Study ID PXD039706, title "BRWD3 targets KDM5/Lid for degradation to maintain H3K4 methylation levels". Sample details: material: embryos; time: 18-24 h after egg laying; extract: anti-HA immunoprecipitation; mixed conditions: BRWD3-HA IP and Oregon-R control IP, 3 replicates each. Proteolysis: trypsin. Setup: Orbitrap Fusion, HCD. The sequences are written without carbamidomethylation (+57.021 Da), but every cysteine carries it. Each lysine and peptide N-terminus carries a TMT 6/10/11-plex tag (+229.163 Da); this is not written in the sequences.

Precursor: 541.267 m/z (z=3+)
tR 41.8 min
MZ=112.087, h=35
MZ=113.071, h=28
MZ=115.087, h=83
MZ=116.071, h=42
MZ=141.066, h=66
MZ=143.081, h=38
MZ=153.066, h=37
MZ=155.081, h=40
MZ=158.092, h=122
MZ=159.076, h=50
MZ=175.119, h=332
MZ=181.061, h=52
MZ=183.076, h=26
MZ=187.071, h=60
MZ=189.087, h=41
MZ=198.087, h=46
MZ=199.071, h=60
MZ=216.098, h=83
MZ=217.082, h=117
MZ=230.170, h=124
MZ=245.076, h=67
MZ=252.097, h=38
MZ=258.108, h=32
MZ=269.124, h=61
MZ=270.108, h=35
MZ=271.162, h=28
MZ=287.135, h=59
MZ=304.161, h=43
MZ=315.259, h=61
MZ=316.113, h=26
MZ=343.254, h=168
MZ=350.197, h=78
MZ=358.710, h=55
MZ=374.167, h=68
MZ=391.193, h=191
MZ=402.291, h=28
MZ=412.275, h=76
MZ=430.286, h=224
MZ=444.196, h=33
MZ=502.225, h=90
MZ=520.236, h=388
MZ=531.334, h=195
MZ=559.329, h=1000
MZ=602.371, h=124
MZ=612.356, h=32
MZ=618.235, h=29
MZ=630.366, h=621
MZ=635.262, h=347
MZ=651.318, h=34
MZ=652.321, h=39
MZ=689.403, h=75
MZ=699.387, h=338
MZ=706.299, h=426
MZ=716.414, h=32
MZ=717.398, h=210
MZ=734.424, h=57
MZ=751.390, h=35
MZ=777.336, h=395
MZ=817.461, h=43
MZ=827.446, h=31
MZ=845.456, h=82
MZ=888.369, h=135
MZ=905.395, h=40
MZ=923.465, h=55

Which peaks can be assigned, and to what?
m/z 175.12: y1
m/z 304.16: y2
m/z 391.19: y3
m/z 520.24: y4
m/z 635.26: y5
m/z 706.30: y6
m/z 777.34: y7
m/z 905.40: y8
m/z 343.25: b1
m/z 430.29: b2
m/z 559.33: b3
m/z 630.37: b4
m/z 717.40: b5
m/z 845.46: b6
m/z 158.09: y1-NH3
m/z 287.14: y2-NH3
m/z 374.17: y3-NH3
m/z 502.23: y4-H2O
m/z 618.24: y5-NH3
m/z 888.37: y8-NH3
m/z 444.20: y8-H2O 2+
m/z 412.28: b2-H2O
m/z 612.36: b4-H2O
m/z 699.39: b5-H2O
m/z 827.45: b6-H2O
m/z 315.26: a1
m/z 402.29: a2
m/z 531.33: a3
m/z 602.37: a4
m/z 689.40: a5
m/z 817.46: a6
m/z 115.09: int AA-CO
m/z 141.07: int AS-H2O
m/z 143.08: int AA
m/z 159.08: int AS
m/z 187.07: int AD
m/z 189.09: int SE-CO
m/z 198.09: int SQ-H2O
m/z 199.07: int SE-H2O
m/z 216.10: int SQ
m/z 217.08: int SE
m/z 245.08: int DE
m/z 258.11: int AAD
m/z 316.11: int ADE
m/z 112.09: immonium R-NH3
m/z 230.17: tag ion

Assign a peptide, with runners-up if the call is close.
LSEASQAADESER (confidence 0.99)

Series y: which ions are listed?
y1, y2, y3, y4, y5, y6, y7 and y8.

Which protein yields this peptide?
Tropomyosin-1, isoforms 33/34 (Tm1, P49455), residues 113 to 125; number of other genes with the same peptide: 3.

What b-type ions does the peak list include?
b1, b2, b3, b4, b5 and b6.